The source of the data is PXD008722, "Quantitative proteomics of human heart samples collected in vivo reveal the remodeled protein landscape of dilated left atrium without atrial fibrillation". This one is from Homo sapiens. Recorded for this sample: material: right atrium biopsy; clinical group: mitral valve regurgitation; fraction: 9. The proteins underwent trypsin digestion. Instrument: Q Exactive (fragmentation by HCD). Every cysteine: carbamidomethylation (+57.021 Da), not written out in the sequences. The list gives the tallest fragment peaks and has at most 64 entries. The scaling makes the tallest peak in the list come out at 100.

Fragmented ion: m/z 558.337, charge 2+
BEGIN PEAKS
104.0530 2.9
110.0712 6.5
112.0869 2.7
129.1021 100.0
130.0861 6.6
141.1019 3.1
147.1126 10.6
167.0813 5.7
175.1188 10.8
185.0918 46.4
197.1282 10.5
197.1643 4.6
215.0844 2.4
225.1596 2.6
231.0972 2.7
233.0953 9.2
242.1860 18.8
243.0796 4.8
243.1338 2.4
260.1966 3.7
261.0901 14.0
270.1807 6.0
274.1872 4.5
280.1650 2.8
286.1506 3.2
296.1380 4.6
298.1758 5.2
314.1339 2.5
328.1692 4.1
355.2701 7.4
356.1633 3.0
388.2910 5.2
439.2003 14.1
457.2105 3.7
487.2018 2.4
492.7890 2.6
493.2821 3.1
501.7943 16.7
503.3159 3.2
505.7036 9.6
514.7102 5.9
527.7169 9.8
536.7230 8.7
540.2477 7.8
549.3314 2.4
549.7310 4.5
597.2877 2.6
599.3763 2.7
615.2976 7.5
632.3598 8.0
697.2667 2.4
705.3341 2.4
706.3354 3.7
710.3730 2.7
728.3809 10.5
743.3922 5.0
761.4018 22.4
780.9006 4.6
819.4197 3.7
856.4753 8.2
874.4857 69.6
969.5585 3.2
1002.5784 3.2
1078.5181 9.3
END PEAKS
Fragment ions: 129.1021 y1-H2O; 874.4857 y7; 761.4018 y6; 242.1860 b2; 501.7943 y8^2+; 147.1126 y1; 728.3809 b6; 856.4753 b7; 632.3598 y5; 355.2701 b3; 130.0861 y1-NH3; 298.1758 b5-H2O^2+; 388.2910 y3; 743.3922 y6-H2O; 260.1966 y2; 1002.5784 y8; 503.3159 y4; 969.5585 b8; 493.2821 y8-NH3^2+; 710.3730 b6-H2O; 492.7890 y8-H2O^2+; 225.1596 b2-NH3; 487.2018 internal IEED; 549.3314 p-H2O^2+
Proposed peptide: LKIEEDKLK, probability 99%
Calculated mass: 1114.6598 Da
Intensity explained: 55%
Backbone bonds with an ion: 8 of 8
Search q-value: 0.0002
Protein: Palmdelphin (PALMD, Q9NP74)
Protein's organism: Homo sapiens
Observed mass: 1114.659 Da